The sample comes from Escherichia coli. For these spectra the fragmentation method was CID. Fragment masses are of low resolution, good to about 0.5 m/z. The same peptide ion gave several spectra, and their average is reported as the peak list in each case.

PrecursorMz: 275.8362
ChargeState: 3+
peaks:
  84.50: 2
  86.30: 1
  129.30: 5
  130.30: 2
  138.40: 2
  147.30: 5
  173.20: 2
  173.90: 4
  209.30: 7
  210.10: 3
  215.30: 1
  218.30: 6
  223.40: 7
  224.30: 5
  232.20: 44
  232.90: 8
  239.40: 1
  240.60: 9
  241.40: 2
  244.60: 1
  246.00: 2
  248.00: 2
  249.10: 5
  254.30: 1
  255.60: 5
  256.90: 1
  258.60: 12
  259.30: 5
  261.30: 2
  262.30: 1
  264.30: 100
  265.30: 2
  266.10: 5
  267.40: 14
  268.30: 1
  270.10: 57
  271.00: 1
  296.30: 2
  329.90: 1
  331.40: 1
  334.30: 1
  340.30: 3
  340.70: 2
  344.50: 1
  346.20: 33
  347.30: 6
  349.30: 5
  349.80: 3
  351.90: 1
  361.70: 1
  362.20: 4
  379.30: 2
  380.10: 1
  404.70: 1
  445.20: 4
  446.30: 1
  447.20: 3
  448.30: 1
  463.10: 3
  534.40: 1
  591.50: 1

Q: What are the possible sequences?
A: KHITAGAK
Estimated probability: 99%
Lower-ranked matches: none found

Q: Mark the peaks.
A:
270.10 precursor-H2O+++
346.20 y4+
267.40 b5-H2O++
240.60 b4++
218.30 y2+
147.30 y1+
349.30 y7++
266.10 b2+
173.90 y4++
447.20 y5+
448.30 y5+ isotope

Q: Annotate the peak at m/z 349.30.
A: That's y7++ at m/z 349.30, in other words the last 7 residues (HITAGAK), charge 2+.

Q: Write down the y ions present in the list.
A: y1, y2, y4, y5 and y7.